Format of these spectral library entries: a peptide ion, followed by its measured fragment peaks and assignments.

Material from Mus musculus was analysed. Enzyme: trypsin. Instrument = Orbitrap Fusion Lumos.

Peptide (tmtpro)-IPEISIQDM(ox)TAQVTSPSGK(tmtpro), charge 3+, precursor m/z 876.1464
mass=110.0710, height=4
mass=118.5290, height=2
mass=120.0804, height=2
mass=121.3682, height=2
mass=136.0754, height=5
mass=136.8010, height=1
mass=143.1897, height=2
mass=147.0764, height=2
mass=148.3848, height=2
mass=158.0922, height=2
mass=173.1283, height=4 = IS-CO internal
mass=173.1492, height=2
mass=175.1185, height=17
mass=181.0605, height=2
mass=183.1125, height=3 = IS-H2O internal
mass=183.1489, height=3
mass=199.0712, height=3
mass=200.1024, height=2 = AQ internal
mass=201.1228, height=4 = IS internal
mass=211.1072, height=3
mass=226.1184, height=2
mass=227.1022, height=5 = PE internal
mass=230.1696, height=15
mass=232.1764, height=4
mass=235.1190, height=4
mass=242.1127, height=2 = PSG internal
mass=242.1488, height=3 = IQ internal
mass=244.0925, height=7 = QD internal
mass=248.1936, height=2
mass=263.0689, height=4 = DM(ox) internal
mass=304.1607, height=14
mass=304.2300, height=4
mass=305.2139, height=23 = intact tag
mass=311.1710, height=3 = SIQ-H2O internal
mass=312.1552, height=3
mass=323.2248, height=3
mass=329.1821, height=3 = SIQ internal
mass=340.1856, height=3 = PEI internal
mass=346.1068, height=9
mass=346.7159, height=4 = y4++
mass=375.1320, height=4
mass=376.2873, height=12
mass=388.2876, height=4
mass=390.3026, height=22 = a1
mass=398.1672, height=3
mass=404.2820, height=14
mass=404.9179, height=2
mass=413.7529, height=5
mass=417.2949, height=3
mass=418.2978, height=86 = b1
mass=451.3200, height=16 = y1
mass=457.1363, height=4
mass=470.2933, height=2
mass=474.1637, height=2
mass=475.3200, height=4
mass=508.3405, height=12 = y2
mass=522.2920, height=2
mass=532.3394, height=3
mass=545.2029, height=3
mass=595.3725, height=10 = y3
mass=600.8433, height=3
mass=603.2430, height=2
mass=609.3810, height=3
mass=625.4208, height=2
mass=633.3162, height=3
mass=636.3682, height=2
mass=644.3928, height=27 = b3
mass=647.3606, height=2
mass=668.3592, height=3 = PEISIQ internal
mass=692.4252, height=60 = y4
mass=729.4803, height=3 = a4
mass=746.4023, height=12
mass=746.7098, height=2
mass=757.4766, height=20 = b4
mass=767.3715, height=3
mass=778.4064, height=13
mass=779.4578, height=18 = y5
mass=808.4545, height=3
mass=826.4982, height=18 = b5-H2O
mass=842.2331, height=3
mass=844.5078, height=31 = b5
mass=880.5035, height=25 = y6
mass=939.5817, height=12 = b6-H2O
mass=957.5924, height=16 = b6
mass=974.5132, height=31
mass=979.5720, height=11 = y7
mass=1006.5133, height=4
mass=1037.0679, height=2
mass=1085.6498, height=13 = b7
mass=1089.5481, height=3
mass=1119.6078, height=2
mass=1200.6782, height=11 = b8
mass=1213.9954, height=2
mass=1277.6025, height=6
mass=1322.6075, height=3
mass=1348.6362, height=15
mass=1575.7698, height=3
mass=1578.7769, height=7
mass=1595.7913, height=100
mass=1751.9131, height=31
Confidence: 0.99